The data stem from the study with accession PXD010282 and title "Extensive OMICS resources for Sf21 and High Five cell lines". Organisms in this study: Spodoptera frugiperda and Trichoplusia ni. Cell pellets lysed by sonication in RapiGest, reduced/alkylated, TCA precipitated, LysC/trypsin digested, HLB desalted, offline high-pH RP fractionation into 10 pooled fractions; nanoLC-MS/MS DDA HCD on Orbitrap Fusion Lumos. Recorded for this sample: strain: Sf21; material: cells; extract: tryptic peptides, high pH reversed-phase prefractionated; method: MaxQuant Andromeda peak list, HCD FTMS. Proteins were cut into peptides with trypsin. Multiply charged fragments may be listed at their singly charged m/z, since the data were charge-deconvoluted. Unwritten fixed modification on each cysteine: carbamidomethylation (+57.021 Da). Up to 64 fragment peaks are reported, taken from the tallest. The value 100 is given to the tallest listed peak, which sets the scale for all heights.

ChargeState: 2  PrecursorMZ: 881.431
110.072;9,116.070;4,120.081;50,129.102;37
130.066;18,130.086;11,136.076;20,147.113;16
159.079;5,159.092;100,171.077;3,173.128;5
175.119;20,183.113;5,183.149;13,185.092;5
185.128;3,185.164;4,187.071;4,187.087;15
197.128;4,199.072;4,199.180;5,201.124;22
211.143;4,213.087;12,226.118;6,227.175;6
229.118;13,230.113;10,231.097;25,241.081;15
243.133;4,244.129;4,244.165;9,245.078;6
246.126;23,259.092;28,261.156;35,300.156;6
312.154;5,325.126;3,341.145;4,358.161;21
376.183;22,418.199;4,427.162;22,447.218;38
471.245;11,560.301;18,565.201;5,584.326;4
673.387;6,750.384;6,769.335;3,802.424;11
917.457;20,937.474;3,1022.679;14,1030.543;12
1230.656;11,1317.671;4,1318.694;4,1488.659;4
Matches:
* EEWSSLLDELLAN[+0.9840]NK - 95%
PTMs: deamidation on N13; Chemical formula: C77H120N18O29; Matched intensity: 64%; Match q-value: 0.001; Precursor neutral mass: 1760.847 Da; Stretches of unproven order: W3-S4, S5-L6
Peak assignments:
159.092 imm W
447.218 y4
129.102 y1-H2O
261.156 y2
259.092 b2
231.097 a2
427.162 b3-H2O
201.124 int SL
376.183 y3
358.161 int LDE
917.457 y8
560.301 y5
147.113 y1
241.081 b2-H2O
229.118 int LD
1030.543 y9
471.245 int LLDE
130.086 y1-NH3
1230.656 y11
802.424 y7
300.156 int LAN[+0.9840]
227.175 int LL
673.387 y6
245.078 int DE
173.128 int SL-CO
199.180 int LL-CO
183.113 int SL-H2O
244.129 y2-NH3
243.133 int EL
187.071 int AN[+0.9840]
185.128 int LA